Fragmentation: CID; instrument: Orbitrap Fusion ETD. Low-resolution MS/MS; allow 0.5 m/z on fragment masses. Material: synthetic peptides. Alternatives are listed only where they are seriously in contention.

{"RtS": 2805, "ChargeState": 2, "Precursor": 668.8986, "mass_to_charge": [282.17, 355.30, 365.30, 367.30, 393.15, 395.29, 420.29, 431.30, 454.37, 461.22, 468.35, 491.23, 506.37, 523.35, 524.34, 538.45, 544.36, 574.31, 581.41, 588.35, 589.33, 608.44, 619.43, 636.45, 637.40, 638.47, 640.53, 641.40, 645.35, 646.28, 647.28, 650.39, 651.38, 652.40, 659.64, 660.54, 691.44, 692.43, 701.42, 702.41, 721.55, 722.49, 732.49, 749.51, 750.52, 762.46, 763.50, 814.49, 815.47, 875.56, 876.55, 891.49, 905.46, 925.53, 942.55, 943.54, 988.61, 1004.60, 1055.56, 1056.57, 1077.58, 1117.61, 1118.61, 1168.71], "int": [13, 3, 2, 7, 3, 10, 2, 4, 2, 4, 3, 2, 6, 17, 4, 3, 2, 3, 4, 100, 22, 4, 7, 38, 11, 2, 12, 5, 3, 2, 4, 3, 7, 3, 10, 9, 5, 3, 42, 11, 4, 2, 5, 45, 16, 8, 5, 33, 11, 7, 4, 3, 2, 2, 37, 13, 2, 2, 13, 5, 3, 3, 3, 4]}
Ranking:
* PALLQLIPASGTR (99%)
Modifications: none
Formula: C60H105N17O17
Calculated mass: 1335.7874 Da
Mass error: -3.6 ppm
Cleavages seen: 9 of 12
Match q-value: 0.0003
Measured neutral mass: 1335.783 Da
Termini: one end was not made by the enzyme
Order taken from the database: P1-A2, G11-R13
Explained peaks: y4 420.29, y5 491.23, y6 588.35, y7 701.42, y8 814.49, y9 942.55, y10 1055.56, y11 1168.71, b3 282.17, b4 395.29, b5 523.35, b6 636.45, b7 749.51, b10 1004.60, y9-NH3 925.53, b5-NH3 506.37, b6-NH3 619.43, b7-NH3 732.49, a4 367.30, a6 608.44, a7 721.55, precursor-H2O^2+ 659.64, b5 isotope 524.34, y6 isotope 589.33, b6 isotope 637.40, y7 isotope 702.41, b7 isotope 750.52, y8 isotope 815.47, y9 isotope 943.54, y10 isotope 1056.57